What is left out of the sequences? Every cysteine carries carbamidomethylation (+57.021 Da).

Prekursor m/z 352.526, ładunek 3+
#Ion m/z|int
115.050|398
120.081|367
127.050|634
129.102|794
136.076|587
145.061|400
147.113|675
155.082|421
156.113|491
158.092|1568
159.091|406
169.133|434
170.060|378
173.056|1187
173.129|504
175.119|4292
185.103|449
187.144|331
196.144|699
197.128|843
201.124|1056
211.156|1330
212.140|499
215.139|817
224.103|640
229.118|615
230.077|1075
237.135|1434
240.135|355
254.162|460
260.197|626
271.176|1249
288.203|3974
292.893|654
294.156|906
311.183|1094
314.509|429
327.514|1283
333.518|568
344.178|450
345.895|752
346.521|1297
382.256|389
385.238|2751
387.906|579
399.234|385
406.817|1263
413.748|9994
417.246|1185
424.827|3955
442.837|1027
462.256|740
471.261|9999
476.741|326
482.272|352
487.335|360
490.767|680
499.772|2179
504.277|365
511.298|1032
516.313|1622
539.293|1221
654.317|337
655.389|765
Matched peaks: y1 175.119; y2 288.203; y3 417.246; y4 516.313; y6(2+) 385.238; y7(2+) 413.748; y8(2+) 471.261; y8(3+) 314.509; y9(2+) 499.772; y9(3+) 333.518; b2 115.050; b3 230.077; y1-NH3 158.092; y2-NH3 271.176; y3-H2O 399.234; y5-NH3 655.389; y8-H2O(2+) 462.256; y9-H2O(2+) 490.767; prec-H2O(3+) 346.521; GD-CO internal 145.061; GP internal 155.082; GD internal 173.056; VE-CO internal 201.124; VE internal 229.118; PR internal 254.162; GPR internal 311.183; PRVE internal 482.272
Top hit: GGDGPRVELR
Conf.: firm
Chemical formula: C43H74N16O15
Calculated mass: 1054.5520 Da
Backbone bonds with an ion: 8 of 9
From protein: Heterogeneous nuclear ribonucleoprotein K (MGAL_10B008791, A0A8B6C7U1)
Organism: Mytilus galloprovincialis
Neutral mass: 1054.556 Da
Order taken from the database: P5-R6

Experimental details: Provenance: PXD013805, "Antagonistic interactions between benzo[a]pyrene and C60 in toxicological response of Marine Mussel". Organism: Mytilus galloprovincialis. Recorded for this sample: material: digestive gland. Protein cleavage by trypsin. Measured on LTQ Orbitrap Velos.